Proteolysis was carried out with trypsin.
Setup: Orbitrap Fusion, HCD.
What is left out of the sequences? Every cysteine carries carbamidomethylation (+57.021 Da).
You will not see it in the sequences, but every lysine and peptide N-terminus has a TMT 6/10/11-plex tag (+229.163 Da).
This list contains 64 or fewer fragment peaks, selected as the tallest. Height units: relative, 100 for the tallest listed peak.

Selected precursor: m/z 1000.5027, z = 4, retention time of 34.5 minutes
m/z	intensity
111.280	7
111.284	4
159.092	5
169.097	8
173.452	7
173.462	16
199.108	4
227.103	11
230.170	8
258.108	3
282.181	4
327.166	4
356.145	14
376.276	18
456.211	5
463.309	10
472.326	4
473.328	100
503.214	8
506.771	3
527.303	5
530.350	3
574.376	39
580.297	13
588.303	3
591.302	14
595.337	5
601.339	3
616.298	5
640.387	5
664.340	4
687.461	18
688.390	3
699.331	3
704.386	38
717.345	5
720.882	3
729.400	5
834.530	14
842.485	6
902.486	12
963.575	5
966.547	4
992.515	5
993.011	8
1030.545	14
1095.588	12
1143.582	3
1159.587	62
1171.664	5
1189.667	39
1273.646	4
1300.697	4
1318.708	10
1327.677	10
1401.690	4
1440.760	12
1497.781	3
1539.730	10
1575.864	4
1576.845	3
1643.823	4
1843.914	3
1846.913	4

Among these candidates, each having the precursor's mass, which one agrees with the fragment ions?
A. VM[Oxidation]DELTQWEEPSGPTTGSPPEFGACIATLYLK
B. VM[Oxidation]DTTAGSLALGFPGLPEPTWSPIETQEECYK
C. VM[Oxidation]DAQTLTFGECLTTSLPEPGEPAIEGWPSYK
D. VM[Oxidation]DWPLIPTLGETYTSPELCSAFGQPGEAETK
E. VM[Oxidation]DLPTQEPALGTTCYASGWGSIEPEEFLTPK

VM[Oxidation]DLPTQEPALGTTCYASGWGSIEPEEFLTPK (E). Matching b and y ions: 2 for A, 2 for B, 3 for C, 3 for D and 17 for E.

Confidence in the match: almost certain
Assignments: 159.092 (immonium W), 169.097 (int(PA)), 199.108 (int(PT)), 227.103 (int(EP)), 230.170 (intact tag), 258.108 (int(QE)), 282.181 (int(PAL)), 327.166 (int(PTQ)), 356.145 (int(EPE)), 376.276 (y1), 456.211 (int(PTQE)), 473.328 (y2), 503.214 (int(PEEF)), 527.303 (b3-CH4SO), 574.376 (y3), 591.302 (b3), 595.337 (y8 2+), 616.298 (int(PEEFL)), 640.387 (b4-CH4SO), 687.461 (y4), 704.386 (b4), 717.345 (int(PEEFLT)), 834.530 (y5), 902.486 (b6), 963.575 (y6), 966.547 (b7-CH4SO), 1030.545 (b7), 1095.588 (b8-CH4SO), 1159.587 (b8), 1171.664 (y8-H2O), 1189.667 (y8), 1300.697 (y9-H2O), 1318.708 (y9), 1327.677 (b10), 1440.760 (b11), 1497.781 (b12)